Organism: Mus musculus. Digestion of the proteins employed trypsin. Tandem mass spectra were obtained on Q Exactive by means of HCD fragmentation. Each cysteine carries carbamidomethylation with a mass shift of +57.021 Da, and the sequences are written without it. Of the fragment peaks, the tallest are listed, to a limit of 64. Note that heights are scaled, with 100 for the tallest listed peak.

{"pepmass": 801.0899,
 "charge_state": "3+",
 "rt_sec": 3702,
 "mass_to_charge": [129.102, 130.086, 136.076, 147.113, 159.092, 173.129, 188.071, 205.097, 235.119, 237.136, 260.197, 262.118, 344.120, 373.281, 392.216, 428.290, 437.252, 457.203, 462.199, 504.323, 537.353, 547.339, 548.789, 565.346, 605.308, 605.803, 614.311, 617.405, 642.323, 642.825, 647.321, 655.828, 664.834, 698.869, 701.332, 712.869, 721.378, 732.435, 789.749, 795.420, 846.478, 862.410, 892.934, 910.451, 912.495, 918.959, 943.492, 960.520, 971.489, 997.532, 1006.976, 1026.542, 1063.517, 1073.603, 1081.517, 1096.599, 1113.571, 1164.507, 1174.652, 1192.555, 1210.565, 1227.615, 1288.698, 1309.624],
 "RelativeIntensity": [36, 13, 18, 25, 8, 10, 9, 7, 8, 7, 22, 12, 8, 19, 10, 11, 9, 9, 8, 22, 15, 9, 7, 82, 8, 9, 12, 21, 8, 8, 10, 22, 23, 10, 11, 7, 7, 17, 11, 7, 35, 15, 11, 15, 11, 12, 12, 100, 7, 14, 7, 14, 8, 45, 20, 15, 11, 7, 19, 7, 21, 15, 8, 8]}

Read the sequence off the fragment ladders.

Given a precursor m/z of 801.0899 and a charge of 3+, the neutral mass equals 2400.248 Da.

y ions in order from the C-terminus, measured from water plus a proton (19.018):
y1 147.113: +128.095 = K
y2 260.197: +113.084 = L/I
y3 373.281: +113.084 = L/I
y4 504.323: +131.042 = M
y5 617.405: +113.082 = L/I
y6 732.435: +115.030 = D
y7 846.478: +114.043 = N
y8 960.520: +114.042 = N
y9 1073.603: +113.083 = L/I
y10 1174.652: +101.049 = T
y11 1288.698: +114.046 = N
Between the last y ion and the whole peptide (MH+): 1112.56 = residues left unassigned

b ladder from the N-terminus, baseline proton = 1.007:
b(n) 428.290: +427.283 = residues left unassigned
b(n) 565.346: +137.056 = H
b(n) 912.495: +347.149 = residues left unassigned
b(n) 1026.542: +114.047 = N
b(n) 1113.571: +87.029 = S
b(n) 1227.615: +114.044 = N

From these steps alone: [427.283 Da]H[347.149 Da]NSNTLNNDLMLLK. Leu and Ile weigh the same, so both are written L.

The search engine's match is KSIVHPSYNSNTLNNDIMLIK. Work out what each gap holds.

- KSIV: calculated 427.279, observed 427.283
- PSY: calculated 347.148, observed 347.149
Total: 2400.247 Da calculated, 2400.248 Da from the precursor.

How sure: confident
Fragment matches:
  147.113 y1
  260.197 y2
  373.281 y3
  504.323 y4
  617.405 y5
  732.435 y6
  846.478 y7
  960.520 y8
  1073.603 y9
  1174.652 y10
  1288.698 y11
  918.959 y16²⁺
  428.290 b4
  565.346 b5
  912.495 b8
  1026.542 b9
  1113.571 b10
  1227.615 b11
  614.311 b11²⁺
  664.834 b12²⁺
  721.378 b13²⁺
  892.934 b16²⁺
  129.102 y1-H2O
  130.086 y1-NH3
  943.492 y8-NH3
  910.451 y16-NH3²⁺
  547.339 b5-H2O
  605.308 b11-H2O²⁺
  605.803 b11-NH3²⁺
  655.828 b12-H2O²⁺
  712.869 b13-NH3²⁺
  537.353 a5
  795.420 parent-NH3³⁺
  235.119 internal-HP
  237.136 internal-VH
  344.120 internal-NND
  437.252 internal-SIVH
  457.203 internal-LNND
  462.199 internal-PSYN
  136.076 Y immonium